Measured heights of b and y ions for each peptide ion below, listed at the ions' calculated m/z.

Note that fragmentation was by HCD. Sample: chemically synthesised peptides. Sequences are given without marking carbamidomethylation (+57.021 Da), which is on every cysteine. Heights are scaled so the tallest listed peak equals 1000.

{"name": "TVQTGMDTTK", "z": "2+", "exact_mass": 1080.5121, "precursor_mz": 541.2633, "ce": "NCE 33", "data": [[147.1128, 1000, "y1"], [201.1234, 407, "b2"], [248.1605, 171, "y2"], [349.2082, 252, "y3"], [464.2351, 260, "y4"], [595.2756, 138, "y5"], [652.2971, 269, "y6"], [753.3447, 586, "y7"], [881.4033, 296, "y8"]]}

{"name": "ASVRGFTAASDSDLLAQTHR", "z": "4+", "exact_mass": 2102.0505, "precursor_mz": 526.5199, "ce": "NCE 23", "data": [[159.0764, 54, "b2"], [175.1190, 23, "y1"], [306.6642, 28, "y5^2"], [309.6715, 9, "b6^2"], [312.1779, 25, "y2"], [360.1954, 111, "b7^2"], [363.2063, 26, "y6^2"], [395.7140, 148, "b8^2"], [413.2256, 62, "y3"], [414.2459, 25, "b4"], [414.8740, 61, "y11^3"], [419.7483, 31, "y7^2"], [431.2325, 69, "b9^2"], [438.5530, 108, "y12^3"], [462.2320, 31, "y13^3"], [474.7485, 25, "b10^2"], [477.2618, 36, "y8^2"], [495.9146, 35, "y14^3"], [520.7778, 178, "y9^2"], [532.2620, 19, "b11^2"], [541.2841, 81, "y4"], [578.2913, 252, "y10^2"], [612.3212, 188, "y5"], [615.9783, 44, "y17^3"], [618.3358, 120, "b6"], [621.8073, 1000, "y11^2"], [633.2914, 25, "b13^2"], [643.6536, 21, "b19^3"], [649.0010, 171, "y18^3"], [657.3259, 779, "y12^2"], [678.0117, 148, "y19^3"], [689.8335, 30, "b14^2"], [692.8444, 359, "y13^2"], [719.3835, 222, "b7"], [725.4053, 84, "y6"], [743.3682, 63, "y14^2"], [746.3755, 18, "b15^2"], [790.4206, 278, "b8"], [838.4894, 18, "y7"], [861.4577, 62, "b9"], [948.4897, 8, "b10"], [953.5163, 10, "y8"]]}

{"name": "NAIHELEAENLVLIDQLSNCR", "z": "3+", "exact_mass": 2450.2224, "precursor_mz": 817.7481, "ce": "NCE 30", "data": [[175.1190, 141, "y1"], [299.1714, 36, "b3"], [335.1496, 211, "y2"], [436.2303, 46, "b4"], [439.7220, 45, "b8^2"], [449.1925, 271, "y3"], [504.2433, 197, "b9^2"], [536.2245, 705, "y4"], [561.2647, 682, "b10^2"], [565.2729, 139, "b5"], [617.8068, 895, "b11^2"], [649.3086, 386, "y5"], [667.3409, 175, "b12^2"], [678.3569, 125, "b6"], [777.3672, 454, "y6"], [807.3995, 309, "b7"], [878.4366, 273, "b8"], [892.3942, 1000, "y7"], [1005.4782, 759, "y8"], [1007.4792, 432, "b9"], [1118.5623, 825, "y9"], [1121.5222, 692, "b10"], [1217.6307, 236, "y10"], [1234.6062, 369, "b11"], [1333.6747, 190, "b12"], [1446.7587, 40, "b13"]]}

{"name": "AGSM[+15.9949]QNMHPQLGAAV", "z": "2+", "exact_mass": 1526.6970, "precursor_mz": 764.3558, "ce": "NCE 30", "data": [[118.0863, 290, "y1"], [129.0659, 152, "b2"], [189.1234, 894, "y2"], [216.0979, 251, "b3"], [363.1333, 206, "b4"], [430.2660, 190, "y5"], [485.6971, 133, "b9^2"], [491.1919, 195, "b5"], [549.7264, 557, "b10^2"], [606.2684, 508, "b11^2"], [634.7792, 754, "b12^2"], [655.3774, 558, "y7"], [656.8105, 359, "y12^2"], [670.2977, 1000, "b13^2"], [705.8163, 349, "b14^2"], [923.4767, 183, "y9"], [1037.5197, 360, "y10"], [1098.4456, 214, "b10"], [1211.5295, 240, "b11"], [1339.5881, 159, "b13"]]}

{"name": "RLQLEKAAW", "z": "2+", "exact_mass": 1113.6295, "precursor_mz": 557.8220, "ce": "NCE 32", "data": [[205.0972, 801, "y1"], [270.1924, 47, "b2"], [276.1343, 494, "y2"], [347.1714, 30, "y3"], [384.7400, 32, "b6^2"], [398.2510, 169, "b3"], [420.2585, 975, "b7^2"], [455.7771, 1000, "b8^2"], [475.2664, 85, "y4"], [511.3351, 241, "b4"], [604.3090, 25, "y5"], [640.3777, 900, "b5"], [768.4727, 659, "b6"], [839.5098, 561, "b7"], [910.5469, 354, "b8"]]}

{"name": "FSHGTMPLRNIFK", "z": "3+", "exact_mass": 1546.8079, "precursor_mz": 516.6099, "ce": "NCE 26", "data": [[147.1128, 364, "y1"], [235.1077, 139, "b2"], [261.1577, 24, "y4^2"], [294.1812, 113, "y2"], [372.1666, 148, "b3"], [444.2767, 101, "y7^2"], [509.7970, 83, "y8^2"], [560.3208, 42, "y9^2"], [571.2822, 255, "b10^2"], [588.8315, 1000, "y10^2"], [627.8242, 452, "b11^2"], [657.3610, 666, "y11^2"], [700.8770, 199, "y12^2"], [701.3585, 391, "b12^2"], [887.5461, 101, "y7"]]}

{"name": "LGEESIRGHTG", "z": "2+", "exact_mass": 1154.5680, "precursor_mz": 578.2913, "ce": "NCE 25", "data": [[171.1128, 134, "b2"], [177.0870, 439, "y2"], [300.1554, 121, "b3"], [371.1674, 85, "y4"], [428.7172, 114, "y8^2"], [429.1980, 112, "b4"], [490.2514, 1000, "b9^2"], [493.2385, 460, "y9^2"], [521.7493, 778, "y10^2"], [527.2685, 327, "y5"], [540.7753, 854, "b10^2"], [640.3525, 109, "y6"], [727.3846, 365, "y7"], [856.4272, 270, "y8"], [979.4955, 353, "b9"], [985.4697, 126, "y9"], [1042.4912, 136, "y10"]]}

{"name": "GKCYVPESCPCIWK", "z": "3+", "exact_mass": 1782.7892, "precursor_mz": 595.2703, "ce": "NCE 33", "data": [[147.1128, 142, "y1"], [186.1237, 104, "b2"], [304.6467, 13, "b5^2"], [333.1921, 333, "y2"], [346.1544, 94, "b3"], [352.1834, 229, "y5^2"], [353.1731, 104, "b6^2"], [417.6944, 40, "b7^2"], [432.1988, 51, "y6^2"], [446.2762, 130, "y3"], [461.2104, 22, "b8^2"], [509.2177, 212, "b4"], [541.2257, 5, "b9^2"], [588.7625, 244, "y9^2"], [606.3068, 127, "y4"], [608.2861, 535, "b5"], [703.3596, 1000, "y5"], [834.3815, 66, "b7"], [863.3903, 115, "y6"], [921.4135, 37, "b8"], [950.4222, 291, "y7"], [1079.4648, 82, "y8"], [1081.4441, 42, "b9"], [1176.5176, 83, "y9"], [1178.4969, 22, "b10"]]}

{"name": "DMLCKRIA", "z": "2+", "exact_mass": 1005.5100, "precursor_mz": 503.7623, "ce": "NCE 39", "data": [[203.1390, 31, "y2"], [247.0747, 405, "b2"], [324.1865, 204, "y5^2"], [359.2401, 180, "y3"], [360.1588, 43, "b3"], [380.7285, 213, "y6^2"], [402.6964, 66, "b6^2"], [446.2488, 107, "y7^2"], [459.2384, 8, "b7^2"], [487.3351, 393, "y4"], [647.3657, 1000, "y5"], [760.4498, 634, "y6"], [804.3855, 9, "b6"], [891.4903, 15, "y7"]]}

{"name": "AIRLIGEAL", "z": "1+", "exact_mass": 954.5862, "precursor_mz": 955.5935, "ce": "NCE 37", "data": [[185.1284, 959, "b2"], [203.1390, 172, "y2"], [341.2296, 1000, "b3"], [454.3136, 287, "b4"], [753.4617, 528, "b7"], [771.4723, 444, "y7"]]}

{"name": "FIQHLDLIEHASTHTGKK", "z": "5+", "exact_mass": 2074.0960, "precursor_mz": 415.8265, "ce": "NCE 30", "data": [[147.1128, 699, "y1"], [217.1421, 83, "y4^2"], [261.1598, 237, "b2"], [275.2078, 269, "y2"], [285.6715, 61, "y5^2"], [322.8420, 196, "y9^3"], [332.2292, 360, "y3"], [379.7114, 81, "y7^2"], [415.2299, 257, "y8^2"], [416.2242, 1000, "b10^3"], [433.2769, 822, "y4"], [483.7594, 920, "y9^2"], [548.2807, 496, "y10^2"], [548.2827, 496, "b14^3"], [562.9689, 423, "y15^3"], [570.3358, 93, "y5"], [604.8228, 374, "y11^2"], [661.3647, 207, "y12^2"], [671.3835, 88, "y6"], [702.8671, 76, "b12^2"], [718.8782, 295, "y13^2"], [754.3882, 87, "b6"], [758.4155, 455, "y7"], [775.4203, 115, "y14^2"], [829.4526, 633, "y8"], [867.4723, 69, "b7"], [966.5115, 104, "y9"], [1095.5542, 66, "y10"]]}